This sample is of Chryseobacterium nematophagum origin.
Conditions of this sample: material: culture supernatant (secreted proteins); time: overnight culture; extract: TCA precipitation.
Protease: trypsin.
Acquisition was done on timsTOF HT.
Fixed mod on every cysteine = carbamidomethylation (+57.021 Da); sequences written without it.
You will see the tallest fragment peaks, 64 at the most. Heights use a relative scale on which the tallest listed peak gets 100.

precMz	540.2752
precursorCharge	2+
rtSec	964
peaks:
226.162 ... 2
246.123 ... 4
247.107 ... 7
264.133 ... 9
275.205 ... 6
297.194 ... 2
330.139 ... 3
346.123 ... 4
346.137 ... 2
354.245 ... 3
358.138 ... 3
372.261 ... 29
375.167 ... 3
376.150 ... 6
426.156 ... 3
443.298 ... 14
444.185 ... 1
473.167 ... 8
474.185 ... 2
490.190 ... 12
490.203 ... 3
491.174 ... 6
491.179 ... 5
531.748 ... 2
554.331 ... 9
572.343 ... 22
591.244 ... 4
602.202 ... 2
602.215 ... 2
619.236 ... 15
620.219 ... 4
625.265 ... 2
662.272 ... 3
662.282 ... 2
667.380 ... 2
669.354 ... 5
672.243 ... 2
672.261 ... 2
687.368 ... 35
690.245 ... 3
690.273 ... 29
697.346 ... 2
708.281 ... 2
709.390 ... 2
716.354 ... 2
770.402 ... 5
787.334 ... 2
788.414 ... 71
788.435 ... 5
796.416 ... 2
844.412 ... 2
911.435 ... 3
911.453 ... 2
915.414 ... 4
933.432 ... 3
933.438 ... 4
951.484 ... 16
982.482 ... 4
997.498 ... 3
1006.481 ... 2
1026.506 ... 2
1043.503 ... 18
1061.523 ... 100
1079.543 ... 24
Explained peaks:
264.133	a2
275.205	y2
297.194	internal-APK
346.123	internal-TDE
372.261	y3
375.167	b3-H2O
376.150	b3-NH3
443.298	y4
490.190	b4-H2O
491.179	b4-NH3
554.331	y5-H2O
572.343	y5
619.236	b5-H2O
620.219	b5-NH3
669.354	y6-H2O
687.368	y6
690.273	b6-H2O
708.281	b6
770.402	y7-H2O
787.334	b7-H2O
788.414	y7
915.414	b8-H2O
933.432	b8
951.484	y8
1079.543	precursor
Sequence: QYTDEAPKK
Match probability: 99%
PTMs: none; Molecular formula: C47H74N12O17; Calculated mass: 1078.5295 Da; Explained intensity: 60%; Bond coverage: 8 of 8; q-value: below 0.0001; Source protein: OmpH family outer membrane protein (D1631_04805, A0A3M7LE65); Order taken from the database: none